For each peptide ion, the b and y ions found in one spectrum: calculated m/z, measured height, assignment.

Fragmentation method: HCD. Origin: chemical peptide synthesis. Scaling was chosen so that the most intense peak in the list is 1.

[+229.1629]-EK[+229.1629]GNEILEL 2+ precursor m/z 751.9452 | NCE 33
(686.398, 1.00) = b8^2
(565.335, 0.97) = b6^2
(621.877, 0.94) = b7^2
(508.792, 0.84) = b5^2
(1016.578, 0.08) = b5
(1129.662, 0.07) = b6
(444.271, 0.06) = b4^2
(359.213, 0.04) = b1
(1242.746, 0.04) = b7
(261.145, 0.02) = y2
(374.229, 0.02) = y3
(1144.677, 0.02) = y8
(132.102, 0.01) = y1
(716.471, 0.01) = b2
(887.535, 0.01) = b4

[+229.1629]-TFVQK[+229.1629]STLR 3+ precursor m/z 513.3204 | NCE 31
(175.119, 1.00) = y1
(682.421, 0.90) = b8^2
(625.879, 0.75) = b7^2
(531.839, 0.39) = b5^2
(604.372, 0.36) = y8^2
(478.286, 0.27) = b2
(575.355, 0.23) = b6^2
(331.218, 0.13) = b1
(577.355, 0.12) = b3
(481.303, 0.11) = y6^2
(530.837, 0.10) = y7^2
(476.283, 0.09) = y4
(705.413, 0.09) = b4
(288.203, 0.06) = y2
(417.274, 0.04) = y5^2
(389.251, 0.02) = y3

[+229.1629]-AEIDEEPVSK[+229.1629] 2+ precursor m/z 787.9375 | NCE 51
(430.250, 1.00) = b2
(658.361, 0.87) = b4
(301.207, 0.74) = b1
(463.308, 0.28) = y2
(787.404, 0.22) = b5
(376.276, 0.19) = y1
(543.334, 0.14) = b3
(916.446, 0.09) = b6
(659.429, 0.08) = y4
(562.376, 0.06) = y3
(1013.499, 0.02) = b7

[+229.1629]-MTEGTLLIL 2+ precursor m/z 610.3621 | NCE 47
(749.370, 1.00) = b5
(648.322, 0.51) = b4
(591.301, 0.29) = b3
(361.211, 0.28) = b1
(862.454, 0.22) = b6
(462.258, 0.17) = b2
(245.186, 0.09) = y2
(132.102, 0.04) = y1

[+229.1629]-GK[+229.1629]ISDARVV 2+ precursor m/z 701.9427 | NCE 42
(444.293, 1.00) = y4
(959.593, 0.34) = b5
(373.256, 0.31) = y3
(480.300, 0.24) = b5^2
(593.869, 0.13) = b7^2
(644.450, 0.06) = b2
(217.155, 0.04) = y2
(515.818, 0.03) = b6^2
(757.534, 0.03) = b3
(287.192, 0.02) = b1
(646.352, 0.02) = y6
(759.436, 0.02) = y7
(844.566, 0.02) = b4
(1030.630, 0.02) = b6

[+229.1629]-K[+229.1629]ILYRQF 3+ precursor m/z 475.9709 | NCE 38
(407.302, 1.00) = b3^2
(488.833, 0.56) = b4^2
(350.760, 0.45) = b2^2
(294.218, 0.32) = b1^2
(166.086, 0.31) = y1
(566.884, 0.21) = b5^2
(839.477, 0.17) = y6
(726.393, 0.15) = y5
(613.309, 0.11) = y4
(587.428, 0.06) = b1
(294.145, 0.03) = y2
(450.246, 0.03) = y3
(700.512, 0.03) = b2
(976.660, 0.03) = b4

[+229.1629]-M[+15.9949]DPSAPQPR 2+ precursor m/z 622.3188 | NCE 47
(752.405, 1.00) = y7
(272.172, 0.13) = y2
(655.352, 0.13) = y6
(497.283, 0.11) = y4
(568.320, 0.09) = y5
(175.119, 0.08) = y1
(492.233, 0.04) = b2
(747.354, 0.04) = b5
(867.432, 0.02) = y8
(377.206, 0.01) = b1
(676.317, 0.01) = b4

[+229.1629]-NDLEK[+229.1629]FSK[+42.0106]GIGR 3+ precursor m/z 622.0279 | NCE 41
(459.240, 1.00) = b2
(175.119, 0.52) = y1
(529.816, 0.32) = b5^2
(703.422, 0.29) = y10^2
(760.430, 0.27) = b9^2
(344.213, 0.26) = b1
(646.866, 0.26) = b7^2
(760.935, 0.26) = y11^2
(402.246, 0.24) = y4
(701.367, 0.24) = b4
(572.324, 0.22) = b3
(659.383, 0.21) = y6
(806.452, 0.19) = y7
(232.140, 0.18) = y2
(582.359, 0.18) = y8^2
(603.350, 0.17) = b6^2
(845.482, 0.15) = b11^2
(731.919, 0.14) = b8^2
(345.224, 0.09) = y3
(1292.752, 0.04) = y9
(816.972, 0.02) = b10^2
(1163.710, 0.02) = y8